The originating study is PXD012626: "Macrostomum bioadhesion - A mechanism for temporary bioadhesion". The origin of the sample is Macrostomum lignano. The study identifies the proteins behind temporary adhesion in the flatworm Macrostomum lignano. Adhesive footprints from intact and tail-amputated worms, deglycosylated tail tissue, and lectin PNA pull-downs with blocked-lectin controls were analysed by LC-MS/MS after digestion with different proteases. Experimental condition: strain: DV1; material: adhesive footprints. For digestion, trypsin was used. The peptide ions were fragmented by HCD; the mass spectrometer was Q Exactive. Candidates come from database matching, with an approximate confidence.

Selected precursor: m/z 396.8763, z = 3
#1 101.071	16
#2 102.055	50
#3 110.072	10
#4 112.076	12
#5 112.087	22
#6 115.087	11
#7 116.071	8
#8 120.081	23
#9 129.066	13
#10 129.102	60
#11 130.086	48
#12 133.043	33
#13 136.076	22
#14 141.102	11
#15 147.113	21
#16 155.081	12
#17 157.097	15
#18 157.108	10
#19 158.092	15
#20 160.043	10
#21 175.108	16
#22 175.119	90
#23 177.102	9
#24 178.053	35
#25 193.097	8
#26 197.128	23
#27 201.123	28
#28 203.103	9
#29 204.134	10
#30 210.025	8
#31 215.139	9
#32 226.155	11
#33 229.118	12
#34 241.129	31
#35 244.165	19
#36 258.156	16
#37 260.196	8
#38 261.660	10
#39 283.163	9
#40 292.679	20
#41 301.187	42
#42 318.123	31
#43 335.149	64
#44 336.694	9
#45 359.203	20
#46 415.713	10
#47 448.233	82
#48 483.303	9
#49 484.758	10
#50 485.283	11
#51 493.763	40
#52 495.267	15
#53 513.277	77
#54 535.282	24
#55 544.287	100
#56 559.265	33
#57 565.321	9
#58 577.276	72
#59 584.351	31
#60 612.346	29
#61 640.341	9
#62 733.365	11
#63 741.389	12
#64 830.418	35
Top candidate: TTRPGVELC[+57.0215]R [0.99]
Elemental formula: C48H85N17O16S; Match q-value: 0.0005
Fragment assignments: 102.055: Imm-E | 112.087: Imm-R-17 | 129.102: int(GV-28) | 133.043: Imm-C(cam) | 155.081: int(PG) | 157.097: int(GV) | 157.108: y1-18 | 158.092: y1-17 | 175.108: a2 | 175.119: y1 | 201.123: int(VE-28) | 203.103: b2 | 229.118: int(VE) | 258.156: int(TR) | 318.123: y2-17 | 335.149: y2 | 359.203: b3 | 415.713: y7^2 | 448.233: y3 | 484.758: y8-18^2 | 485.283: a5 | 493.763: y8^2 | 495.267: b5-18 | 513.277: b5 | 535.282: y9-18^2 | 544.287: y9^2 | 559.265: y4-18 | 577.276: y4 | 584.351: a6 | 612.346: b6 | 733.365: y6 | 741.389: b7 | 830.418: y7